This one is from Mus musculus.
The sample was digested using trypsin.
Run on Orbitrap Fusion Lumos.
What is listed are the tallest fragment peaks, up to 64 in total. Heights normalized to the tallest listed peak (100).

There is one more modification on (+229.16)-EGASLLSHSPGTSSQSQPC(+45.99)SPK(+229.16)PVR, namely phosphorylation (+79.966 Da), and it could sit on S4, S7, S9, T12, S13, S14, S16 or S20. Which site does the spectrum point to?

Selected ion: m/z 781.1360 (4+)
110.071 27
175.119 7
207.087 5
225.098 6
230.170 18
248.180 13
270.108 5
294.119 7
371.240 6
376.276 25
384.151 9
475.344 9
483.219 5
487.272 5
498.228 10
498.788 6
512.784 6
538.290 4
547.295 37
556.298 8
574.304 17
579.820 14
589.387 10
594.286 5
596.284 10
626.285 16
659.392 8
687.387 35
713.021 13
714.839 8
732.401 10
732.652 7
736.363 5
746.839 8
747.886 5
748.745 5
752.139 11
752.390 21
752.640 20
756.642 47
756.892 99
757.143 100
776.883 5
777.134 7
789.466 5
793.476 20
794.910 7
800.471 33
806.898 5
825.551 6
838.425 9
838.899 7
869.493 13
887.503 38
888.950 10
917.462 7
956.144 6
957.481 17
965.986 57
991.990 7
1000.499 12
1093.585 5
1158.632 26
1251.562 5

S9 is the site: (+229.16)-EGASLLSHS(+79.97)PGTSSQSQPC(+45.99)SPK(+229.16)PVR. Ion(s) b8(2+) at 512.784 and b7 at 887.503: match for S9, no match for S7. A fit to b9(2+) at 596.284, y14(2+) at 888.950 and y16(2+) at 965.986 is obtained with S9 and not with T12. The observation of b9(2+) at 596.284, y14(2+) at 888.950 and y16(2+) at 965.986 is consistent with S9 and inconsistent with S13.

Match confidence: secure
Peak annotations: 110.071 = imm H, 175.119 = y1, 207.087 = int SH-H2O, 225.098 = int SH, 230.170 = tag ion, 371.240 = y3, 487.272 = b3, 512.784 = b8(2+), 547.295 = b9-H3PO4(2+), 556.298 = b4-H2O, 574.304 = b4, 579.820 = y8(2+), 596.284 = b9(2+), 659.392 = a5, 687.387 = b5, 714.839 = b12-H2O(2+), 756.642 = precursor-H3PO4(4+), 756.892 = precursor-H3PO4(4+) iso1, 757.143 = precursor-H3PO4(4+) iso2, 776.883 = precursor-NH3(4+), 777.134 = precursor-NH3(4+) iso1, 794.910 = y12(2+), 800.471 = b6, 825.551 = y5, 838.425 = y13(2+), 869.493 = b7-H2O, 887.503 = b7, 888.950 = y14(2+), 917.462 = y15(2+), 957.481 = y16-NH3(2+), 965.986 = y16(2+), 1000.499 = y17-H3PO4(2+), 1093.585 = b9-H3PO4, 1158.632 = y8